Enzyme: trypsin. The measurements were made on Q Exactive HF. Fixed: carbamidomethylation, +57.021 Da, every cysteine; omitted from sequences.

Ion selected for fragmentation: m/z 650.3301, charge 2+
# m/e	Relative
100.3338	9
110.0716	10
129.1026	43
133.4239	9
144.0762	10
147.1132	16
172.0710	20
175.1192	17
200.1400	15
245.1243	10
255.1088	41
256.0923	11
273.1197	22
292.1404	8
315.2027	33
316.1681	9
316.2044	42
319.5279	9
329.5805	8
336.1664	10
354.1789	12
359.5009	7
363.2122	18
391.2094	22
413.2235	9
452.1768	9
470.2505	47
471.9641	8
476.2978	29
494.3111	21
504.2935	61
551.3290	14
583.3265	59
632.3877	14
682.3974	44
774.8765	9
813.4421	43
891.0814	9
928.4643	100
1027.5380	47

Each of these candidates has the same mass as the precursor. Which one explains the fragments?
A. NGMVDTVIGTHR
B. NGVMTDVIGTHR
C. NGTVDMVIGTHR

C. Counting the matched b and y ions gives 6 for A, 6 for B and 10 for C.

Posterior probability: 99%
Fragment annotation: 928.4643 (y8), 583.3265 (y5), 1027.5380 (y9), 470.2505 (y4), 682.3974 (y6), 813.4421 (y7), 255.1088 (b3-H2O), 273.1197 (b3), 172.0710 (b2), 175.1192 (y1), 354.1789 (b4-H2O), 256.0923 (b3-NH3), 245.1243 (a3), 110.0716 (immonium H), 144.0762 (a2), 413.2235 (y3)